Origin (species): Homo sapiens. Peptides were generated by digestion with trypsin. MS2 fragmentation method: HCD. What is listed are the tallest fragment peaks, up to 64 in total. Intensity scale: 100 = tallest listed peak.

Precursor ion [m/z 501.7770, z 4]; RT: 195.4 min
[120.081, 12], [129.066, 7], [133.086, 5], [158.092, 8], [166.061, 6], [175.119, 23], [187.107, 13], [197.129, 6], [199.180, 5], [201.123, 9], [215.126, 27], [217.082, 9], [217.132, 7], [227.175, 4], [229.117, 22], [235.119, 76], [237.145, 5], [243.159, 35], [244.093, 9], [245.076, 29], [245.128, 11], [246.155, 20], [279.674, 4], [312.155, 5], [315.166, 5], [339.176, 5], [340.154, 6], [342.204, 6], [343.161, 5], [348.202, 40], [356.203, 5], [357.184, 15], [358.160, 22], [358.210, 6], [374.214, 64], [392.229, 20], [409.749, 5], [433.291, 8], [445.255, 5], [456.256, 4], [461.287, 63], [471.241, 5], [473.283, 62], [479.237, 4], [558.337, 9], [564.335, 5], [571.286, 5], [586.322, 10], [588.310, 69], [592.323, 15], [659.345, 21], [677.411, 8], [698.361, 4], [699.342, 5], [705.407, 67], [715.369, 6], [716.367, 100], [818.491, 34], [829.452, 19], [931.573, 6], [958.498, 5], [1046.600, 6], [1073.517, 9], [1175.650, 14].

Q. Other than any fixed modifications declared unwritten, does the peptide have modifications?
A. No.

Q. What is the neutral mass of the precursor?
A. Neutral mass = 4 × (m/z − 1.00728) = 2003.079 Da.

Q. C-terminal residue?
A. Residue: arginine (R).

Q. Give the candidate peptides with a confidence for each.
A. PHIIPFILDEIGADVQAR
Conf.: 0.99
Also possible: nothing close

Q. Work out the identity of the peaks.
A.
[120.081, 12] F immonium, [129.066, 7] int(GA), [133.086, 5] n/a, [158.092, 8] y1-NH3+, [166.061, 6] n/a, [175.119, 23] y1+, [187.107, 13] n/a, [197.129, 6] n/a, [199.180, 5] int(II-CO), [201.123, 9] int(LD-CO), [215.126, 27] n/a, [217.082, 9] int(DE-CO), [217.132, 7] int(PF-CO), [227.175, 4] int(II), [229.117, 22] int(LD), [235.119, 76] b2+, [237.145, 5] y4++, [243.159, 35] n/a, [244.093, 9] int(GAD), [245.076, 29] int(DE), [245.128, 11] int(PF), [246.155, 20] y2+, [279.674, 4] b5++, [312.155, 5] n/a, [315.166, 5] n/a, [339.176, 5] n/a, [340.154, 6] n/a, [342.204, 6] int(ILD), [343.161, 5] int(DVQ), [348.202, 40] b3+, [356.203, 5] y3-H2O+, [357.184, 15] y3-NH3+, [358.160, 22] int(LDE), [358.210, 6] int(IPF), [374.214, 64] y3+, [392.229, 20] n/a, [409.749, 5] b7++, [433.291, 8] a4+, [445.255, 5] n/a, [456.256, 4] y4-NH3+, [461.287, 63] b4+, [471.241, 5] y9-NH3++, [473.283, 62] y4+, [479.237, 4] n/a, [558.337, 9] b5+, [564.335, 5] n/a, [571.286, 5] y5-NH3+, [586.322, 10] int(PFILD), [588.310, 69] y5+, [592.323, 15] n/a, [659.345, 21] y6+, [677.411, 8] a6+, [698.361, 4] y7-H2O+, [699.342, 5] y7-NH3+, [705.407, 67] b6+, [715.369, 6] y13-NH3++, [716.367, 100] y7+, [818.491, 34] b7+, [829.452, 19] y8+, [931.573, 6] b8+, [958.498, 5] y9+, [1046.600, 6] b9+, [1073.517, 9] y10+, [1175.650, 14] b10+.

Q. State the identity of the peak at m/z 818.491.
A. The ion at m/z 818.491 is b7+, corresponding to the first 7 residues (PHIIPFI), charge 1+.

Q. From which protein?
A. Pyrroline-5-carboxylate reductase 2 (PYCR2, Q96C36), residues 72 to 89.

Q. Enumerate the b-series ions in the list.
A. b2, b3, b4, b5, b6, b7, b8, b9 and b10.

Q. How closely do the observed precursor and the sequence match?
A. Against the calculated m/z of 501.7783, the error is -2.5 ppm.